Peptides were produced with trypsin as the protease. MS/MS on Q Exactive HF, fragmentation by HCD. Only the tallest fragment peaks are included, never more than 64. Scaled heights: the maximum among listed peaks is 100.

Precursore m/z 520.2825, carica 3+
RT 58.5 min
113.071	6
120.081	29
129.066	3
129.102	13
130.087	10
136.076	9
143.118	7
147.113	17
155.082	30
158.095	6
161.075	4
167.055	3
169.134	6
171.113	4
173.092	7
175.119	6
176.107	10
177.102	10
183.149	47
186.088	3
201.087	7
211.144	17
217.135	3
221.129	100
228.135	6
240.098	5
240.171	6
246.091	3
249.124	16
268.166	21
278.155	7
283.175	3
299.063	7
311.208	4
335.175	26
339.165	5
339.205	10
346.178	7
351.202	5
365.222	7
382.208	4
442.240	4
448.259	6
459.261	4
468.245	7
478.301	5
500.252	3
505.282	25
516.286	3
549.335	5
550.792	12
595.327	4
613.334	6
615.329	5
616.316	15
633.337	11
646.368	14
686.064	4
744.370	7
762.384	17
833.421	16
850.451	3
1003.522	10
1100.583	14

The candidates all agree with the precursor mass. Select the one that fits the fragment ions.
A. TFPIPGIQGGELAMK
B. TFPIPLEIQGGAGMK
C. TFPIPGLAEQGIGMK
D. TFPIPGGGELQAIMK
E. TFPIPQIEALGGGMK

Answer: C

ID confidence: high
Assigned peaks:
120.081,Imm-F
129.102,y1-18
130.087,y1-17
143.118,GL-28 internal
147.113,y1
155.082,PG internal
171.113,GL internal
173.092,AE-28 internal
183.149,PI-28 internal
186.088,QG internal
201.087,AE internal
211.144,PI internal
221.129,a2
228.135,GIG internal
249.124,b2
268.166,IPG internal
278.155,y2
335.175,y3
339.205,PGLA internal
346.178,b3
448.259,y4
459.261,b4
468.245,PGLAE internal
478.301,PIPGL internal
505.282,y5
550.792,y11^2+
595.327,b6-18
613.334,b6
616.316,y6-17
633.337,y6
744.370,y7-18
762.384,y7
833.421,y8
1003.522,y10
1100.583,y11